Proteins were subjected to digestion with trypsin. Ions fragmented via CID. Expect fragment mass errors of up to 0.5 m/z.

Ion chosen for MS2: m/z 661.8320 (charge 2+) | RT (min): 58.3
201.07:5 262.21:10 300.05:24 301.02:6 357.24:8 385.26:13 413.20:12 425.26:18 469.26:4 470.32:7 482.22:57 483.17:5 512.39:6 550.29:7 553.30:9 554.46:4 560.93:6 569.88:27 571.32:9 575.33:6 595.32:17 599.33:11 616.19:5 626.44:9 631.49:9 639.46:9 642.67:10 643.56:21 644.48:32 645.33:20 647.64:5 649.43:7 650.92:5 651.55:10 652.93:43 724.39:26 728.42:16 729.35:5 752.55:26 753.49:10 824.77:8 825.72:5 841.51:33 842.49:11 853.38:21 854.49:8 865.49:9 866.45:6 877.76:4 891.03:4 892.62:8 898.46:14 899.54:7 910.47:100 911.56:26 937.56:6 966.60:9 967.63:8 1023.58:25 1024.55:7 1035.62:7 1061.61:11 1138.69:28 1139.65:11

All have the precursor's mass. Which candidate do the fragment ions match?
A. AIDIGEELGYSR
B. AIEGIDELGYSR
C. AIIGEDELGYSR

Option A, AIDIGEELGYSR.

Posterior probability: 0.99
Identified fragments: 262.21 [y2], 425.26 [y3], 482.22 [y4], 595.32 [y5], 724.39 [y6], 853.38 [y7], 910.47 [y8], 1023.58 [y9], 512.39 [y9++], 1138.69 [y10], 569.88 [y10++], 626.44 [y11++], 300.05 [b3], 413.20 [b4], 470.32 [b5], 599.33 [b6], 728.42 [b7], 841.51 [b8], 898.46 [b9], 1061.61 [b10], 385.26 [a4], 571.32 [a6], 652.93 [precursor-H2O++], 483.17 [y4 isotope], 729.35 [b7 isotope], 842.49 [b8 isotope], 854.49 [y7 isotope], 899.54 [b9 isotope], 911.56 [y8 isotope], 1024.55 [y9 isotope], 1139.65 [y10 isotope]